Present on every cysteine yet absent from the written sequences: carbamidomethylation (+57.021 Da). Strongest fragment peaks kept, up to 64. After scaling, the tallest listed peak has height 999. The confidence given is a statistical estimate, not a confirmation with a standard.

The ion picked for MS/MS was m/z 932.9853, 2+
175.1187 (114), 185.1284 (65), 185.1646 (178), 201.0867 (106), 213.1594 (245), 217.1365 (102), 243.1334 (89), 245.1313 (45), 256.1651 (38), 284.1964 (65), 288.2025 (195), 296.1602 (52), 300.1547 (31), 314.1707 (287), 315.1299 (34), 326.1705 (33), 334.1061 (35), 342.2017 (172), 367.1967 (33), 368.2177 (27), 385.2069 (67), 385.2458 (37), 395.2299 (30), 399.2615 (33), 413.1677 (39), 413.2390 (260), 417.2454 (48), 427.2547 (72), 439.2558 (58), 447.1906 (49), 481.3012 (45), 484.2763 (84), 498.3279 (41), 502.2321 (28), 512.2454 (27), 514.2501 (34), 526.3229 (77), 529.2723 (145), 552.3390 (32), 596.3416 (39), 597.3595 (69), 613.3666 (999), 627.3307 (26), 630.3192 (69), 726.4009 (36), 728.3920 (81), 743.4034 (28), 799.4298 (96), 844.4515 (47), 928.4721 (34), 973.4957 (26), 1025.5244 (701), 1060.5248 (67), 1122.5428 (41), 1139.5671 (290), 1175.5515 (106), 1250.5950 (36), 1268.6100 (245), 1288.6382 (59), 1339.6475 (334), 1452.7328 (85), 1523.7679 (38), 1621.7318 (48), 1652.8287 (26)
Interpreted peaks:
175.1187  y1+
288.2025  y2+
417.2454  y3+
613.3666  y5+
728.3920  y6+
799.4298  y7+
928.4721  y8+
1025.5244  y9+
1139.5671  y10+
1268.6100  y11+
1339.6475  y12+
1452.7328  y13+
1523.7679  y14+
213.1594  b2+
342.2017  b3+
413.2390  b4+
526.3229  b5+
597.3595  b6+
726.4009  b7+
596.3416  y5-NH3+
1122.5428  y10-NH3+
1250.5950  y11-H2O+
395.2299  b4-H2O+
185.1646  a2+
385.2458  a4+
498.3279  a5+
185.1284  AL internal
201.0867  EA internal
243.1334  LE internal
256.1651  ALA internal
296.1602  LEA-H2O internal
314.1707  LEA internal
315.1299  AEN internal
326.1705  PVE internal
385.2069  EALA internal
413.1677  PEAD internal
427.2547  LEAL internal
439.2558  PVEL internal
Top candidate: VLEALAENPEADPVELR (99%)
Mods: none | Molecular formula: C81H133N21O29 | Theoretical neutral mass: 1863.9578 Da | Error: -0.9 ppm | Intensity explained: 81% | Backbone bonds with an ion: 14 of 16 | Observed mass: 1863.956 Da
Probably mixed in: MISDMLDSETLTPQER (2+), giving b2+ 245.1313, b4+ 447.1906, y4+ 529.2723, y5+ 630.3192, y6+ 743.4034, y7+ 844.4515, y8+ 973.4957, y9+ 1060.5248, y10+ 1175.5515, y11+ 1288.6382, y14+ 1621.7318

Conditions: Organisms in this study: Alteromonas macleodii and Ruegeria pomeroyi DSS-3. The sample: strain: DSS-3; material: cells; medium: acetate. Proteins were proteolysed with trypsin. The instrument used was Orbitrap Fusion.